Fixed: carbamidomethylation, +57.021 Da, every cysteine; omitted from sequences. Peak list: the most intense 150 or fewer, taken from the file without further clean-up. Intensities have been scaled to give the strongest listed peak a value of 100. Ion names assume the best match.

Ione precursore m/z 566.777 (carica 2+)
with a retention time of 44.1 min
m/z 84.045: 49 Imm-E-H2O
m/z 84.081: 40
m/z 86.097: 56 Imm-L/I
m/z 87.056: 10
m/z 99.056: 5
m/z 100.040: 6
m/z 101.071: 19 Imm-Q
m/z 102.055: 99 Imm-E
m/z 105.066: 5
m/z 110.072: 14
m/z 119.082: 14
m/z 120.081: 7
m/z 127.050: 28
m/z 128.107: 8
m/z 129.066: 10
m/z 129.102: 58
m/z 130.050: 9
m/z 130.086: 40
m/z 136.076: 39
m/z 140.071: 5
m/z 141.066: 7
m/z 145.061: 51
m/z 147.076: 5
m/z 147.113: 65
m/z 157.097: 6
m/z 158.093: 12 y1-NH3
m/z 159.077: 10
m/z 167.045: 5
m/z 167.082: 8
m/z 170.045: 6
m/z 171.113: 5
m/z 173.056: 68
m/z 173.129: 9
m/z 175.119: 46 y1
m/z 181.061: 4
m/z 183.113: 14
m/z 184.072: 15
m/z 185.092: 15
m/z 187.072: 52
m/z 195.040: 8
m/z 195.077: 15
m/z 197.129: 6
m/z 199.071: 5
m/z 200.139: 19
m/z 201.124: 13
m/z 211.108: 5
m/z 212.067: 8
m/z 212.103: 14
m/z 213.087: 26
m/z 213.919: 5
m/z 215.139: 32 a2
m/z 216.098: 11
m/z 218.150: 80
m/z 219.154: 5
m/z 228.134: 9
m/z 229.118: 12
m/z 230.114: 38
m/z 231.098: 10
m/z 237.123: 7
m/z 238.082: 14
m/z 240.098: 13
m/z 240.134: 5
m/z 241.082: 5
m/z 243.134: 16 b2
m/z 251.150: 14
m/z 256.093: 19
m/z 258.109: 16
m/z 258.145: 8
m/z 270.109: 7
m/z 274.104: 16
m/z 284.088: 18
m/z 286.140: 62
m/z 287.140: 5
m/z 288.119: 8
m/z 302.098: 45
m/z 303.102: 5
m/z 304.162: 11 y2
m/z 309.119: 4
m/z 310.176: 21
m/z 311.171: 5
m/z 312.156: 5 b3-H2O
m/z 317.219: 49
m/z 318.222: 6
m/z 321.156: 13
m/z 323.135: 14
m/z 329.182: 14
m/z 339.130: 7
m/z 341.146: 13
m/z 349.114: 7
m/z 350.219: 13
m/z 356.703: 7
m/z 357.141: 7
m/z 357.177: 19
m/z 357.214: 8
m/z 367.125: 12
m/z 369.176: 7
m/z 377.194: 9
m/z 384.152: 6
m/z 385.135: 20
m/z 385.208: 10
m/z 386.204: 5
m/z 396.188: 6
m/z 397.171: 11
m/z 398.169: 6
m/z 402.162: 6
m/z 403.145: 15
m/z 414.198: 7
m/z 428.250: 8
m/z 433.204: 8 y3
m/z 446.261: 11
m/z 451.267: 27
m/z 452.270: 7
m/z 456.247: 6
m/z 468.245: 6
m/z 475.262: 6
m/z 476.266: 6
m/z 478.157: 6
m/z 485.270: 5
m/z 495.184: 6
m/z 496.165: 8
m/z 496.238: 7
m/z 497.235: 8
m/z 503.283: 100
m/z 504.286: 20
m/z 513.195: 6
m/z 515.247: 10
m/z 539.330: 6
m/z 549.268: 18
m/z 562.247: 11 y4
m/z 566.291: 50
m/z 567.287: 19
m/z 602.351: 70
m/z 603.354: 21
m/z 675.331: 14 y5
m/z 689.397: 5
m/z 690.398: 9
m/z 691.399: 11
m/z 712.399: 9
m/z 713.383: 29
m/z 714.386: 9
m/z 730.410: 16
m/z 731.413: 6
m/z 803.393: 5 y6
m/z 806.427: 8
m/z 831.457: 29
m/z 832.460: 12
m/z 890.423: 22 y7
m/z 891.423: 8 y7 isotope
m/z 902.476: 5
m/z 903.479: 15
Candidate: LESQLEEER [90%]
Mods: none
Formula: C46H77N13O20
Intensity explained: 16%
Precursor neutral mass: 1131.539 Da

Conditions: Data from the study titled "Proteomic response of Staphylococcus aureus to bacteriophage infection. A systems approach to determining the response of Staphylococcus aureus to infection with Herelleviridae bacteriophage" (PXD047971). Source organism: Staphylococcus aureus. Conditions of this sample: strain: SA191REV (sequence type 239); material: cells; medium: LB. Digestion of the proteins employed trypsin. Mass spectrometer used: Q Exactive HF.